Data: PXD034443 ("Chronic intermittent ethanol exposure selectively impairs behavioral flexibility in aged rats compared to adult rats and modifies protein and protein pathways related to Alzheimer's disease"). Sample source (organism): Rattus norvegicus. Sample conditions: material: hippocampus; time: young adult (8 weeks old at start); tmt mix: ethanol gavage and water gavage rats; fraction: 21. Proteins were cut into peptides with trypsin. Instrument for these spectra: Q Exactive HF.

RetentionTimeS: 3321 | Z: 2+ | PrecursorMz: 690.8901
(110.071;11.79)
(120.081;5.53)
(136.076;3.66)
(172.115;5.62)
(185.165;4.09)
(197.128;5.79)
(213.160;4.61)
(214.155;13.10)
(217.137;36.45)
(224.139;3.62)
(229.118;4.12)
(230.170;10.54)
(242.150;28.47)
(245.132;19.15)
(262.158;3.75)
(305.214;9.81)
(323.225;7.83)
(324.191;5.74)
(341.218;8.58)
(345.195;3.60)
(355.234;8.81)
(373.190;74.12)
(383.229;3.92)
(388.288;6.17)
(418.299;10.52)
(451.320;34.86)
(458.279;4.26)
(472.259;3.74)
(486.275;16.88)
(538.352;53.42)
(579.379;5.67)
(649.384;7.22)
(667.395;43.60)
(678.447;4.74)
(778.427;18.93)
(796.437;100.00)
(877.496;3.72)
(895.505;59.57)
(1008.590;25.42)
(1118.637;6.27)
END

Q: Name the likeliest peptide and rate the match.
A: MLQLVEESK[TMTpro]
Confidence: confident
Other contenders: n/a

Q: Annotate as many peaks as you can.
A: int(LV-CO) at 185.165, int(LV) at 213.160, int(LQ-CO) at 214.155, a2 at 217.137, int(VE) at 229.118, int(LQ) at 242.150, b2 at 245.132, intact tag at 305.214, int(QLV) at 341.218, a3 at 345.195, int(LQL) at 355.234, b3 at 373.190, y1 at 451.320, a4 at 458.279, b4 at 486.275, y2 at 538.352, y3-H2O at 649.384, y3 at 667.395, y4-H2O at 778.427, y4 at 796.437, y5-H2O at 877.496, y5 at 895.505, y6 at 1008.590, y7-H2O at 1118.637

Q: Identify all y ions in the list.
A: y1, y2, y3, y4, y5 and y6.

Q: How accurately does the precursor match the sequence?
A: We calculate m/z 690.8900, so the error is +0.1 ppm.

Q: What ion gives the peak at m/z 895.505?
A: Ion y5 is the peak at m/z 895.505: the last 5 residues (VEESK), charge 1+.

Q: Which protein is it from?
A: Synaptosomal-associated protein 25 (Snap25, P60881), residues 32 to 40.